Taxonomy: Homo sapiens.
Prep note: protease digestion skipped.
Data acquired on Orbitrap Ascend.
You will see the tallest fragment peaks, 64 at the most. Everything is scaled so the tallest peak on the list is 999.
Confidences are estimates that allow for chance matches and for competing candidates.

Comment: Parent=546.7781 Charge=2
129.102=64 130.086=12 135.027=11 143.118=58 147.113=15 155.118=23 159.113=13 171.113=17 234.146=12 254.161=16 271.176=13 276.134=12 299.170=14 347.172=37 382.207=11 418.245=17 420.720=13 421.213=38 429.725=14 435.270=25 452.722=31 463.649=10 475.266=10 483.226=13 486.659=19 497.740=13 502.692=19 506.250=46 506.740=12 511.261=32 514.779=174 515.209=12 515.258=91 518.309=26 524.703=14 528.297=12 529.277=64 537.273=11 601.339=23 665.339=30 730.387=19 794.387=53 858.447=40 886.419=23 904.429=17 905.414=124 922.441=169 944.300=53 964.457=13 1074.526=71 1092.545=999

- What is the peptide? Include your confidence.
  AVQEQM(ox)RSK (prob. 99%)

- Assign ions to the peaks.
  * 129.102 = y1-H2O
* 130.086 = y1-NH3
* 143.118 = a2
* 147.113 = y1
* 171.113 = b2
* 234.146 = y2
* 271.176 = a3
* 299.170 = b3
* 452.722 = y7-H2O++
* 511.261 = y8++
* 514.779 = precursor-CH4SO++
* 537.273 = y4
* 601.339 = y5-CH4SO
* 665.339 = y5
* 730.387 = y6-CH4SO
* 794.387 = y6
* 858.447 = y7-CH4SO
* 904.429 = y7-H2O
* 905.414 = y7-NH3
* 922.441 = y7
* 1092.545 = precursor

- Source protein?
  CDC42 small effector protein 1 (CDC42SE1, Q9NRR8), residues 58 to 66.

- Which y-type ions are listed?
  y1, y2, y4, y5, y6, y7 and y8.

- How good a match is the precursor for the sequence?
  Compared with the calculated m/z (546.7769), the error amounts to +2.1 ppm.